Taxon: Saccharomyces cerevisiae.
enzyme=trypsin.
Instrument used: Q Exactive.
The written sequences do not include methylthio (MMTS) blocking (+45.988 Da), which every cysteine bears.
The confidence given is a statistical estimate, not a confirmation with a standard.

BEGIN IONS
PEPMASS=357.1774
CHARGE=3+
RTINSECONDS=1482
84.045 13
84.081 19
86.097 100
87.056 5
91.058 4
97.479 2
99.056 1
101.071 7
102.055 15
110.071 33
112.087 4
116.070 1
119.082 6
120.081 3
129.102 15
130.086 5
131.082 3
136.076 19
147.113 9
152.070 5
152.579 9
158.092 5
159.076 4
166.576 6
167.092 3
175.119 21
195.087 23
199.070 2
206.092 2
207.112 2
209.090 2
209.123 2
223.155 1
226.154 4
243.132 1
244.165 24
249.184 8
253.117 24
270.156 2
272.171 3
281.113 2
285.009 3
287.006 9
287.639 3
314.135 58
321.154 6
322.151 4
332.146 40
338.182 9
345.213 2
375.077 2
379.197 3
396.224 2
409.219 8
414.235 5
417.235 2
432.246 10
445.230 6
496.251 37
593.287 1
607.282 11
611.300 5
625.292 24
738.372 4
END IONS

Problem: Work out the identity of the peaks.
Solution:
175.119	y1
338.182	y2
409.219	y3
496.251	y4
625.292	y5
738.372	y6
195.087	b2
332.146	b3
166.576	b3²⁺
445.230	b4
287.639	b5²⁺
158.092	y1-NH3
321.154	y2-NH3
607.282	y5-H2O
314.135	b3-H2O
322.151	b6-H2O²⁺
167.092	a2
417.235	a4
131.082	int(SA-CO)
159.076	int(SA)
243.132	int(IE)
84.045	immonium E-H2O
86.097	immonium L/I
102.055	immonium E
110.071	immonium H
112.087	immonium R-NH3
136.076	immonium Y

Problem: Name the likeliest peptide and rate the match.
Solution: HGHIESAYR
Estimated probability: 99%
Other contenders: -

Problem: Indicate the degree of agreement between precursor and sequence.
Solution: The theoretical value, m/z 357.1773, yields a relative error of +0.3 ppm.

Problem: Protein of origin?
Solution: Chitin synthase regulator SKT5 (SKT5, P34226), residues 304 to 312.